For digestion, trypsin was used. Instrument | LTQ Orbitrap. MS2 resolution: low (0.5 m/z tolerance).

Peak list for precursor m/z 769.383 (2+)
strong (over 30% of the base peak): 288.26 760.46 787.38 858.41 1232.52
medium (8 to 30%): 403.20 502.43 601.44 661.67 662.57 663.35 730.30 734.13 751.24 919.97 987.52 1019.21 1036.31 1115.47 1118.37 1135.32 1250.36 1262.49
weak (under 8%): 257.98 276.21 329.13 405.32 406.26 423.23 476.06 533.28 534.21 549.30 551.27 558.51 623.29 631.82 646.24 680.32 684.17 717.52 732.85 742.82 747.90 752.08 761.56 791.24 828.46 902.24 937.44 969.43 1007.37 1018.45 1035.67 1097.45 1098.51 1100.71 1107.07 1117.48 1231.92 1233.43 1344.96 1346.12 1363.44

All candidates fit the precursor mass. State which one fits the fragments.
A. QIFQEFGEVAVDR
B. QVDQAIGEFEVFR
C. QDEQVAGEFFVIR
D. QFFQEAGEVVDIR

The answer is D, QFFQEAGEVVDIR.

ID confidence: 99%
Assigned peaks:
  257.98 b2-H2O
  276.21 b2
  288.26 y2
  403.20 y3
  405.32 b3-H2O
  423.23 b3
  502.43 y4
  533.28 b4-H2O
  534.21 b4-NH3
  549.30 y10-H2O²⁺
  551.27 b4
  601.44 y5
  631.82 y11²⁺
  663.35 b5-NH3
  680.32 b5
  730.30 y6
  734.13 b6-NH3
  751.24 b6
  752.08 b6+i
  760.46 precursor-H2O²⁺
  787.38 y7
  791.24 b7-NH3
  858.41 y8
  937.44 b8
  987.52 y9
  1018.45 b9-H2O
  1019.21 b9-NH3
  1036.31 b9
  1098.51 y10-NH3
  1115.47 y10
  1117.48 b10-H2O
  1118.37 b10-NH3
  1135.32 b10
  1232.52 b11-H2O
  1250.36 b11
  1262.49 y11
  1363.44 b12